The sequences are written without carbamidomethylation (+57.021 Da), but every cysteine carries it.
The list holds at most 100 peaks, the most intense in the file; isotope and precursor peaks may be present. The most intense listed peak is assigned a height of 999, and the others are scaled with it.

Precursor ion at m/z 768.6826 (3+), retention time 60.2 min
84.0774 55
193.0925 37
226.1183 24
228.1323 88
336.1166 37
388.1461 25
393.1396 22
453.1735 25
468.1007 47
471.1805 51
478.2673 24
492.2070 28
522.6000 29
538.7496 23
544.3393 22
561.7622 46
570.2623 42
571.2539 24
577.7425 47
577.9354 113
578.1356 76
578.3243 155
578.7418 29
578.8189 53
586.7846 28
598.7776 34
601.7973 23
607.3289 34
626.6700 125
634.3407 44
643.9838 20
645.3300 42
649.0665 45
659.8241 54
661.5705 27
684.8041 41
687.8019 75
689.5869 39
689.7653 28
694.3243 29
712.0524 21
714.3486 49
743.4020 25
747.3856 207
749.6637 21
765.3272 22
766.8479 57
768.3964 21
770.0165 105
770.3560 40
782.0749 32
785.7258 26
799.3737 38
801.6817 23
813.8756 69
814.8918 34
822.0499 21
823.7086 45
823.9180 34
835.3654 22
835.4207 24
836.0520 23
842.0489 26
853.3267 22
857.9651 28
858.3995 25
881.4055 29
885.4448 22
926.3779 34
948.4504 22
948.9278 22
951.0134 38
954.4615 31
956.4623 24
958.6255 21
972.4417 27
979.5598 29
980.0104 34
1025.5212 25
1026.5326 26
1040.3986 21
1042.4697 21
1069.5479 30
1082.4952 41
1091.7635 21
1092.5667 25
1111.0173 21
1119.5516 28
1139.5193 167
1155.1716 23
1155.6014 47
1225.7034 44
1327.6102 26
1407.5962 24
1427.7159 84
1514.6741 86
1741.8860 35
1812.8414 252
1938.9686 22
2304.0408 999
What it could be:
1. GYDGVWLDMNEPSVHNVESR (0.90)
Modifications: none
Elemental formula: C99H146N28O34S
Precursor error: -0.7 ppm
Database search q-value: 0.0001
Order not fixed by the main ion series: G1-Y2, L7-R20
Peak identities: 336.12 is b3, 393.14 is b4, 492.21 is b5, 813.88 is y14++, 948.93 is b17-NH3++, 956.46 is y16++, 1042.47 is y18++, 1812.84 is y15, 2304.04 is p

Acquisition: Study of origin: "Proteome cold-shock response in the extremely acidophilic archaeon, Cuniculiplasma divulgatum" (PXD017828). The origin of the sample is Cuniculiplasma divulgatum. Cells bead-beaten in ammonium bicarbonate with protease inhibitors; RapiGest denaturation, DTT/iodoacetamide, overnight trypsin digestion; glycophosphorylase B standard spiked; nanoACQUITY UPLC with SYNAPT G2-Si label-free quantification. Recorded for this sample: strain: S5 (JCM 30642T); material: cells; medium: modified DSMZ medium 88. The digesting enzyme was trypsin.